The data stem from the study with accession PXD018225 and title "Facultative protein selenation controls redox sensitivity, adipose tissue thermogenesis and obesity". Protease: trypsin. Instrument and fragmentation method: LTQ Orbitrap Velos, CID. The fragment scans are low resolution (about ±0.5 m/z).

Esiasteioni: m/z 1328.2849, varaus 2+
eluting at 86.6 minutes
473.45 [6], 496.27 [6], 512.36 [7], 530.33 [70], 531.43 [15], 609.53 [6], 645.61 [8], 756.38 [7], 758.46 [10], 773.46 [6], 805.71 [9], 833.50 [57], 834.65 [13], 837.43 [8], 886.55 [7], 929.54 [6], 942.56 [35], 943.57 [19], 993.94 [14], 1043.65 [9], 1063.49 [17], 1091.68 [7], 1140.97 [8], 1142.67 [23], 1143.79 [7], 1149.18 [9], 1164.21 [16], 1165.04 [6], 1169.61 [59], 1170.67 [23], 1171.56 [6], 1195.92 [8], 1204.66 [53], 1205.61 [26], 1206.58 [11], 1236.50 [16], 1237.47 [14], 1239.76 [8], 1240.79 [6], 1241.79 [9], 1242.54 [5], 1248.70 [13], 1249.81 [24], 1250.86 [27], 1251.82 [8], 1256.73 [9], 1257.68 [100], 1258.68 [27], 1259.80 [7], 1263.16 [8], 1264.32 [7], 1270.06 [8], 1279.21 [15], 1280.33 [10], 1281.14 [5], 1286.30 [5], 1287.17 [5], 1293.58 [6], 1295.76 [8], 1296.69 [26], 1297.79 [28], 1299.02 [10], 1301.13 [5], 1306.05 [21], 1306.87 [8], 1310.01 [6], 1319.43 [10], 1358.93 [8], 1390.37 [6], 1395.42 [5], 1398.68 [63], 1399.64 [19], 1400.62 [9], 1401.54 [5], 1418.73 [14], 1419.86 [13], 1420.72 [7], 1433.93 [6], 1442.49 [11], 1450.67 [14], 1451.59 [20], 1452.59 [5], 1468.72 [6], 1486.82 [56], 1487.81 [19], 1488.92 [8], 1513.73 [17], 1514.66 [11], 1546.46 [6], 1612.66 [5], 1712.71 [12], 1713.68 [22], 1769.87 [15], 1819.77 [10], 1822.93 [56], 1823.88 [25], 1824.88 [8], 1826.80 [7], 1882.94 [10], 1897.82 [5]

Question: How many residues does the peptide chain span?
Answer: It has 17 residues.

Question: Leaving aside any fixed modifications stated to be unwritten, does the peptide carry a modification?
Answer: Yes, the peptide carries a TMT 6/10/11-plex tag on the N-terminus, a TMT 6/10/11-plex tag on K3 and a TMT 6/10/11-plex tag on K17.

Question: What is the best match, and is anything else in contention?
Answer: [+229.1629]-VFK[+229.1629]PLVDTQPWLQDGPK[+229.1629] (prob. 0.99)

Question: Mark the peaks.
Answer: y2 473.45; y3-18 512.36; y3 530.33; y3 iso1 531.43; y5-17 756.38; y5 773.46; b3 833.50; b3 iso1 834.65; y6 886.55; b12^2+ 942.56; b5 1043.65; b6 1142.67; b6 iso1 1143.79; y16^2+ 1164.21; y8 1169.61; y8 iso1 1170.67; b7-18 1239.76; b7 1257.68; b7 iso1 1258.68; y9 1297.79; parent-18^2+ 1319.43; b8 1358.93; y10 1398.68; y10 iso1 1399.64; b9 1486.82; b9 iso1 1487.81; y11 1513.73; y11 iso1 1514.66; y12 1612.66; b11 1769.87; y14 1822.93; y14 iso1 1823.88; b12 1882.94

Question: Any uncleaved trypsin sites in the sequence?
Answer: The peptide contains none.

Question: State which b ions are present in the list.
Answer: b3, b5, b6, b7, b8, b9, b11 and b12.